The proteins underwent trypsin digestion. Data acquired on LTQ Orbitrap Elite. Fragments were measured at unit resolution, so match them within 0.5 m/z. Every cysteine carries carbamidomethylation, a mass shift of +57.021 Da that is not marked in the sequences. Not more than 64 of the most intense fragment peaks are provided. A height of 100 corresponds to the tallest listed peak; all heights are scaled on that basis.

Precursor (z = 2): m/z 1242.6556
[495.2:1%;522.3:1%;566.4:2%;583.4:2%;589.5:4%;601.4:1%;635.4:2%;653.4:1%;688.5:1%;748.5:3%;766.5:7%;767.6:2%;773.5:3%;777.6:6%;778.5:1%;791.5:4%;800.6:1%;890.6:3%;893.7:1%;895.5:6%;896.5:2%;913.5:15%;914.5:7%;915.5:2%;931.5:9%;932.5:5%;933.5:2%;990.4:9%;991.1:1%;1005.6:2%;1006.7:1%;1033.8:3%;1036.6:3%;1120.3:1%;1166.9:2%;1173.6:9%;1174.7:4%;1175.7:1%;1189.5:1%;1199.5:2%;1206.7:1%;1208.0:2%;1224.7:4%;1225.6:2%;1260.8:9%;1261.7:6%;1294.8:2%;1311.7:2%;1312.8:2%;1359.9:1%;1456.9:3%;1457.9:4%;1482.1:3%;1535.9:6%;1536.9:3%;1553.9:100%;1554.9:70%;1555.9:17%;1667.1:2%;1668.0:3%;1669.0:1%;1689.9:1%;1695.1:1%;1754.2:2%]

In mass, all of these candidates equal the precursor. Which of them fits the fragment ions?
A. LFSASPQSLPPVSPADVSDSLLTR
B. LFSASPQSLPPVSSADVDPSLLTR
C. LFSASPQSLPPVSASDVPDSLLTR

A, peptide LFSASPQSLPPVSPADVSDSLLTR. Matched b and y ions stand at 17 for A, 14 for B and 14 for C.

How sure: confident
Peak annotations: y5 at 589.5, y7 at 791.5, y8 at 890.6, y9 at 1005.6, y11 at 1173.6, y12 at 1260.8, y14 at 1456.9, y15 at 1553.9, y15(2+) at 777.6, y16 at 1667.1, y19(2+) at 990.4, y20(2+) at 1033.8, b9 at 931.5, b12 at 1224.7, y7-18 at 773.5, y15-18 at 1535.9, b9-18 at 913.5, b9+i at 932.5, y11+i at 1174.7, b12+i at 1225.6, y12+i at 1261.7, y14+i at 1457.9, y15+i at 1554.9